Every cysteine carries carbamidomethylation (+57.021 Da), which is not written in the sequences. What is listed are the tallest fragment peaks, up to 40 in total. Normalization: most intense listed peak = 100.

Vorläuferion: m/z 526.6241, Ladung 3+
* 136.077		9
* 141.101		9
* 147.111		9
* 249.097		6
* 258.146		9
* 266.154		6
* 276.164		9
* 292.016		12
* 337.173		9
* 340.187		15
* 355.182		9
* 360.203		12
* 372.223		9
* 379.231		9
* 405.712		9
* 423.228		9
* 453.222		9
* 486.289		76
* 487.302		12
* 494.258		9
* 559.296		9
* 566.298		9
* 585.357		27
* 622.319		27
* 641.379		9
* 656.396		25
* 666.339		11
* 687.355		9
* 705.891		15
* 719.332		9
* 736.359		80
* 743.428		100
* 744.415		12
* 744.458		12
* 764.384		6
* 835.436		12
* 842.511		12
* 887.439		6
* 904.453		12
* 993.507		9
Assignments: 147.111 -> y1 +K, 486.289 -> y4 +PIE, 585.357 -> y5 +V, 656.396 -> y6 +A, 743.428 -> y7 +S, 372.223 -> y7++, 842.511 -> y8 +V, 266.154 -> b3 +APP, 379.231 -> b4 +L, 494.258 -> b5 +D, 622.319 -> b6 +Q, 736.359 -> b7 +N, 835.436 -> b8 +V, 993.507 -> b10 +SA, 258.146 -> y2-H2O, 719.332 -> b7-NH3, 904.453 -> b9-H2O, 141.101 -> a2, 340.187 -> internal PIE
Hits:
  APPLDQNVSAVPIEK, probability 98%
Molecular formula: C70H116N18O23; Error: +2.8 ppm; Share of listed intensity explained: 70%; Neutral mass: 1576.850 Da

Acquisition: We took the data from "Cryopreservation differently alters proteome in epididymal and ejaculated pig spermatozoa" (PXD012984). The biological source of the sample is Sus scrofa domesticus. The study compares the proteome of fresh and frozen-thawed boar spermatozoa taken from the cauda epididymis and from the ejaculate of the same boars, which differ in how well they survive freezing. Four sperm sources (fresh and frozen-thawed, epididymal and ejaculated) were quantified by SWATH with three technical replicates each. Recorded for this sample: material: spermatozoa. Digestion protease: trypsin. Spectrometer: TripleTOF 5600.